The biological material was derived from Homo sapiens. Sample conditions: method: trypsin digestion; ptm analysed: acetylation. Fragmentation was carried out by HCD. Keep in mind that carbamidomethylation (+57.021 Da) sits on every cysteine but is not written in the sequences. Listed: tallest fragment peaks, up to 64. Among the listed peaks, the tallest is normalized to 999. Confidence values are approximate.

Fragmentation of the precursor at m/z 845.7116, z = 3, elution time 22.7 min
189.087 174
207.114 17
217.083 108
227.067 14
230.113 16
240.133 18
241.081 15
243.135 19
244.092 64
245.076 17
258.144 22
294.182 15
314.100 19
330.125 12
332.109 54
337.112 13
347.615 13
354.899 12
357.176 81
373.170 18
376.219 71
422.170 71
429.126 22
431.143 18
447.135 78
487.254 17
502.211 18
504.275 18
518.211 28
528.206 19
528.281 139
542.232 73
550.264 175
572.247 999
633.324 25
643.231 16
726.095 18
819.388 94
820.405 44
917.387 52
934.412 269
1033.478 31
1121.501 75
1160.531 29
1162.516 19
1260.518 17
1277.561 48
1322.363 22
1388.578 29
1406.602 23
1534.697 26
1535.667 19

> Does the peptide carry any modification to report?
Nope.

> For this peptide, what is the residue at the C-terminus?
The residue is lysine (K).

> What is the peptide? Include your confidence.
SEDDVNELVKEDEVDGEEQTQK
Chance of being right: 99%

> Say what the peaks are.
y3 (376.219) | y4 (504.275) | y5 (633.324) | y7 (819.388) | y8 (934.412) | y9 (1033.478) | y10 (1162.516) | y11 (1277.561) | y12 (1406.602) | y13 (1534.697) | b2 (217.083) | b3 (332.109) | b4 (447.135) | y2-NH3 (258.144) | y4-NH3 (487.254) | y6-NH3²⁺ (373.170) | y8-NH3 (917.387) | y11-NH3 (1260.518) | y12-H2O (1388.578) | b3-H2O (314.100) | b4-H2O (429.126) | b6-NH3 (643.231) | a2 (189.087) | NEL internal (357.176) | DGEE internal (431.143)

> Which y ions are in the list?
y3, y4, y5, y7, y8, y9, y10, y11, y12 and y13.

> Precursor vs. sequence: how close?
Compared with the calculated m/z (845.7121), the error amounts to -0.6 ppm.